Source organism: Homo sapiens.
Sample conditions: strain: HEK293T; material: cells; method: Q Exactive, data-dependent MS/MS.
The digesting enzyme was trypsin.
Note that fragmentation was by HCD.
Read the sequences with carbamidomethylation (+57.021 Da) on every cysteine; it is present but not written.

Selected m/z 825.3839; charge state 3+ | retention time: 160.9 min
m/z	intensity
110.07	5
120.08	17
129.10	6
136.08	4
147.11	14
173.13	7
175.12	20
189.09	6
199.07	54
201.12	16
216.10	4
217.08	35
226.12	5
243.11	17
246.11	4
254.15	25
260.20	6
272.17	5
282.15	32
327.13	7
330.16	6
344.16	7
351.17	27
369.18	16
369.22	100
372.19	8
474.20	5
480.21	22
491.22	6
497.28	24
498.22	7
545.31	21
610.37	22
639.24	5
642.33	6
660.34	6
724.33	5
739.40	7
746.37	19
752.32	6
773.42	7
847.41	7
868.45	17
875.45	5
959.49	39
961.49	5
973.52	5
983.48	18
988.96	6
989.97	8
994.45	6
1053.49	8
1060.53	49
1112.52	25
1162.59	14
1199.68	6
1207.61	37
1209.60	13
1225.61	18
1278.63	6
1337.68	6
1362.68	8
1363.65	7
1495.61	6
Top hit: (pyro)-QAVSELDEEQHLEDEELQPPR (99%)
PTMs: cyclisation to pyroglutamate on the N-terminus
Error: +2.2 ppm
Intensity explained: 59%
Protein match: Inner centromere protein (INCENP, Q9NQS7)
Position in protein: 455-475
Species: Homo sapiens
Measured neutral mass: 2473.130 Da
Stretches of unproven order: Q1-V3, L6-Q10
Peak identities: 175.12 = y(1), 272.17 = y(2), 369.22 = y(3), 497.28 = y(4), 610.37 = y(5), 739.40 = y(6), 868.45 = y(7), 983.48 = y(8), 1112.52 = y(9), 1225.61 = y(10), 1362.68 = y(11), 988.96 = y(16)^2, 1053.49 = y(17)^2, 282.15 = b(3), 369.18 = b(4), 498.22 = b(5), 1207.61 = y(10)-H2O, 351.17 = b(4)-H2O, 480.21 = b(5)-H2O, 254.15 = a(3), 189.09 = int. SE-CO, 199.07 = int. SE-H2O, 217.08 = int. SE, 226.12 = int. QP, 330.16 = int. SEL, 110.07 = imm(H)